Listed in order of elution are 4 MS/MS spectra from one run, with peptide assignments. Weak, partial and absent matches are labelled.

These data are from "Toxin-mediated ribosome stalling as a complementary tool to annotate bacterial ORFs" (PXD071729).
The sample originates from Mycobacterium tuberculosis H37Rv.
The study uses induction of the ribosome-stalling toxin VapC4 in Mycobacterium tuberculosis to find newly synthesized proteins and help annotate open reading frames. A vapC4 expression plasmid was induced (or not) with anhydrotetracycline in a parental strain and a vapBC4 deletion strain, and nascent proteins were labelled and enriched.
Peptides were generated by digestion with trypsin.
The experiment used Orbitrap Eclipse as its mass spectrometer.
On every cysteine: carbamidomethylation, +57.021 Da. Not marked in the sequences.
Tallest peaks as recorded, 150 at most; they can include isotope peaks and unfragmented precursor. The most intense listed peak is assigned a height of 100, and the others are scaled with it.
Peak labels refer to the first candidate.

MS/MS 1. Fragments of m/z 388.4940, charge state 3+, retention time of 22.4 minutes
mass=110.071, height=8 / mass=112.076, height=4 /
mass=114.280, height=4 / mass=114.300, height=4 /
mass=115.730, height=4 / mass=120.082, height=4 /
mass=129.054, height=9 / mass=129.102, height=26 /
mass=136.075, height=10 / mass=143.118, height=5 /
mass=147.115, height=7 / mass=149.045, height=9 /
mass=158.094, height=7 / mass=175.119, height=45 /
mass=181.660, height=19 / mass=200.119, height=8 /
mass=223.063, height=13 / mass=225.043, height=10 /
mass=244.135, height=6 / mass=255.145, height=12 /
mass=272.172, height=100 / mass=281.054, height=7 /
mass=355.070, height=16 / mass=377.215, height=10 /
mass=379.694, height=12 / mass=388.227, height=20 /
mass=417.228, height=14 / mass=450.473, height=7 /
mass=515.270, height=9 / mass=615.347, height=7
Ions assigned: none
Sequence: none found

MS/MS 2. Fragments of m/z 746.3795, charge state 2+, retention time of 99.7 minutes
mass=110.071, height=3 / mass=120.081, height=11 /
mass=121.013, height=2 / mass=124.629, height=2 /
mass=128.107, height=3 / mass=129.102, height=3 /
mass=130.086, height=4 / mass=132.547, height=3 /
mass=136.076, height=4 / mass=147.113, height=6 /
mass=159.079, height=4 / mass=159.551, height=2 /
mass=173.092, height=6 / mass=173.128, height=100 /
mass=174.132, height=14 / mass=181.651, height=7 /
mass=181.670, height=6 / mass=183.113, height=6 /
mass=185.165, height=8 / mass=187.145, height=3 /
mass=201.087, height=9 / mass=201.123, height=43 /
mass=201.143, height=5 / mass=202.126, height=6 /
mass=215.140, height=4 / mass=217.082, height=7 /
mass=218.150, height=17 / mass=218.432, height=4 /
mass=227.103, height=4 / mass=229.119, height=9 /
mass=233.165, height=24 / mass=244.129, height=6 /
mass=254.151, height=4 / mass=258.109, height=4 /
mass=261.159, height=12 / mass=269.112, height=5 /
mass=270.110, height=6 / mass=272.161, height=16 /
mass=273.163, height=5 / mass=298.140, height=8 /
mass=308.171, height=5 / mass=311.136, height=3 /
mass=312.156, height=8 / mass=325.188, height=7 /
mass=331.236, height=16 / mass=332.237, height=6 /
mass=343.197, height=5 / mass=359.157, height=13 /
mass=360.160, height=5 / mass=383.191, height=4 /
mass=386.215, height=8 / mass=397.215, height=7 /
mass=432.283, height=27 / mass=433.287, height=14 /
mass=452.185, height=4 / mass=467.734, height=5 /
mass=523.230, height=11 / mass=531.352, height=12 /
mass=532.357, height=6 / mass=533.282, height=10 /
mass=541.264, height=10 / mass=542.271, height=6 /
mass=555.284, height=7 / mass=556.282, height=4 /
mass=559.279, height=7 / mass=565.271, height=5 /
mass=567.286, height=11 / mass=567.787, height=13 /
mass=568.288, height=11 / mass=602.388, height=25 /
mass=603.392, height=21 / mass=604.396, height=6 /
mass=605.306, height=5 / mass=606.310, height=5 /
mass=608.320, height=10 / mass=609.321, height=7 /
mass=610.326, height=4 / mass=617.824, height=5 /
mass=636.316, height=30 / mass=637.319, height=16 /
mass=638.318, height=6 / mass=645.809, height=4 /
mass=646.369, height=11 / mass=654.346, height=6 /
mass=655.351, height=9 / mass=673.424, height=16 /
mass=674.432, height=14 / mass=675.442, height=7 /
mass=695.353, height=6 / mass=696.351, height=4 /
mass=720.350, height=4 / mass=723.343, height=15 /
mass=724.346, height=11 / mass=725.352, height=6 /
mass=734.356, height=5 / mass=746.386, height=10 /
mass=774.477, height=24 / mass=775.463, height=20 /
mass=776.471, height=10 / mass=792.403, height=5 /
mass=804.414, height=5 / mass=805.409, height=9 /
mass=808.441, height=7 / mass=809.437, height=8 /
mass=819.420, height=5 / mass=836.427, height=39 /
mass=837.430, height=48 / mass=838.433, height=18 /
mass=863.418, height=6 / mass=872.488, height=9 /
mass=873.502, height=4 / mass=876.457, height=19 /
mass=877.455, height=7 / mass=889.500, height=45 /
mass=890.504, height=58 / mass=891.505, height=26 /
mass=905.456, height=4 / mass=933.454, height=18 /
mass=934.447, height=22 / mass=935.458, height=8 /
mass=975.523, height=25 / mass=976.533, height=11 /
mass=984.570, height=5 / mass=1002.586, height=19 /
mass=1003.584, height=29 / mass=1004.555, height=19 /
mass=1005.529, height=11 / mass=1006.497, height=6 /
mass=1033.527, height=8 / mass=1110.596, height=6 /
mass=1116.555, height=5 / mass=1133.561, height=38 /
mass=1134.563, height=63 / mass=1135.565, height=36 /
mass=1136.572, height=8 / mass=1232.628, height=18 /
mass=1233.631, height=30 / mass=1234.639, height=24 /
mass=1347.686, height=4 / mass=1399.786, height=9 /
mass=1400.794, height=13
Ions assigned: 147.113 -> y1+, 218.150 -> y2+, 331.236 -> y3+, 533.282 -> y5+, 646.369 -> y6+, 863.418 -> y8+, 934.447 -> y9+, 467.734 -> y9++, 1134.563 -> y11+, 567.787 -> y11++, 129.102 -> y1-H2O+, 130.086 -> y1-NH3+, 201.123 -> y2-NH3+, 1116.555 -> y11-H2O+, 559.279 -> y11-NH3++, 541.264 -> b6-NH3+, 202.126 -> y2-NH3+ isotope, 332.237 -> y3+ isotope, 542.271 -> b6-NH3+ isotope, 568.288 -> y11++ isotope, 935.458 -> y9+ isotope, 1135.565 -> y11+ isotope, 1136.572 -> y11+ 2nd isotope
Sequence: QGATLSAGCLSDLAK
Match probability: 30%
Lower-ranked matches: none in contention

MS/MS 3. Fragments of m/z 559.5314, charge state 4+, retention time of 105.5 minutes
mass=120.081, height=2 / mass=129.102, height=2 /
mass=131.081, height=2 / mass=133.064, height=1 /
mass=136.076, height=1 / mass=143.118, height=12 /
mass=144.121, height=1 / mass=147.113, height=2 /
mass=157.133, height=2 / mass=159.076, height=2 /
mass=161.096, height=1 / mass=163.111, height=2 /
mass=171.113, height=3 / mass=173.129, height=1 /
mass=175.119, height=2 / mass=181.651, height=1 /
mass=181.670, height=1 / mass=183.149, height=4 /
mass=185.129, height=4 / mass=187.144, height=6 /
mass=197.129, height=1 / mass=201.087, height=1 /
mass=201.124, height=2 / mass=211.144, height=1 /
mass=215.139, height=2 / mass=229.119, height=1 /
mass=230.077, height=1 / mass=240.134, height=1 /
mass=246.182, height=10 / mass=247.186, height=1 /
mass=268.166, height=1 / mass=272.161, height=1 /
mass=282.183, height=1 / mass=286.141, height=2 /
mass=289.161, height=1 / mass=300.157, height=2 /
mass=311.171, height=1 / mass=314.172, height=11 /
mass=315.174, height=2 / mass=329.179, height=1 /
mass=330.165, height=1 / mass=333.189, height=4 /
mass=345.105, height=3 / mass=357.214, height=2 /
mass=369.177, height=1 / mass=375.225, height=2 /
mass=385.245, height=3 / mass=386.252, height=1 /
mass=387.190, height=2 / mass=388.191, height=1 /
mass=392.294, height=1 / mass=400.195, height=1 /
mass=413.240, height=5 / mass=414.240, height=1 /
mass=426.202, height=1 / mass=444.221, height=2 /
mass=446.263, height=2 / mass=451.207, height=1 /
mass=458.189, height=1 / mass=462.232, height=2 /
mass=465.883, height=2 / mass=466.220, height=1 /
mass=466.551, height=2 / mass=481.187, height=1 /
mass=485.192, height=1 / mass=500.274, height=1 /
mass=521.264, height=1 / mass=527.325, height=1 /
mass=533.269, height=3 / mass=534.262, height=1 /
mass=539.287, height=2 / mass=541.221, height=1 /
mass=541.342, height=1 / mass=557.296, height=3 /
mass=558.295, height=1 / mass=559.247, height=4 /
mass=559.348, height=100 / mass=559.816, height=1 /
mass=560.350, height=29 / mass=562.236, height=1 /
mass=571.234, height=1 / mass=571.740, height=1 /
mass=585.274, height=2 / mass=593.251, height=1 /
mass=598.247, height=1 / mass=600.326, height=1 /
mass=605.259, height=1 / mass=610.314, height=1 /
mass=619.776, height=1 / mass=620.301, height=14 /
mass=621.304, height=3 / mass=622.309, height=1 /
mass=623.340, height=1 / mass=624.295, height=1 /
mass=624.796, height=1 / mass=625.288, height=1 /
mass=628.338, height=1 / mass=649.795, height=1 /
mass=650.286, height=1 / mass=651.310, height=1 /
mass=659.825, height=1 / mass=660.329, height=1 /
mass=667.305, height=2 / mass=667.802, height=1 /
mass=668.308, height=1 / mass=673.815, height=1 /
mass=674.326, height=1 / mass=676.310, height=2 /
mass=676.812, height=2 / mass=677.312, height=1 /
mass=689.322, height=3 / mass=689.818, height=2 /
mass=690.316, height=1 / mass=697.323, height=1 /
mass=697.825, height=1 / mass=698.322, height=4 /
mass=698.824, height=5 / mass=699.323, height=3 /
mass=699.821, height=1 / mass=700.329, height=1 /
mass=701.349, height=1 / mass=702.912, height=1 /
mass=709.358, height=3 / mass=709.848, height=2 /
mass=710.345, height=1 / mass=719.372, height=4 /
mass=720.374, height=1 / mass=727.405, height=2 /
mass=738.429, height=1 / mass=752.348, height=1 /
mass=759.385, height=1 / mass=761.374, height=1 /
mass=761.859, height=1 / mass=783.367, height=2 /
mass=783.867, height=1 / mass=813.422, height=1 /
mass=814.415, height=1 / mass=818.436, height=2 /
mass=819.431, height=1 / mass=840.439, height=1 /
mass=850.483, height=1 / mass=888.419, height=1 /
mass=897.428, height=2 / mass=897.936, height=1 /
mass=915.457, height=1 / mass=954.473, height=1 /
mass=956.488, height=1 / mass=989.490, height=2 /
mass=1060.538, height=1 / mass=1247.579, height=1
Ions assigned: none
Sequence: unassigned

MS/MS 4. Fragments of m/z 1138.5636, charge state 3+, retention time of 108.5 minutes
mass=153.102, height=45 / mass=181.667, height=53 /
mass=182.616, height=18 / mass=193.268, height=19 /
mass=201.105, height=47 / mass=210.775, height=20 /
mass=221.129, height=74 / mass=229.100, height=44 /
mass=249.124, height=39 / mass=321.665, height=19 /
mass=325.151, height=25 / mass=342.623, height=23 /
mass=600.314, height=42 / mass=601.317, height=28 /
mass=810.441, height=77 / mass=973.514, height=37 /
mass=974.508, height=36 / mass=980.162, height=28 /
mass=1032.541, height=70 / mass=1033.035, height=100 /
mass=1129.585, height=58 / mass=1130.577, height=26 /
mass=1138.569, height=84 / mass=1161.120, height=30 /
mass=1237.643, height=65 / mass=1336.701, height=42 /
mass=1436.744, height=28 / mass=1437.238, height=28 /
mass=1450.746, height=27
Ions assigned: none
Sequence: no reliable match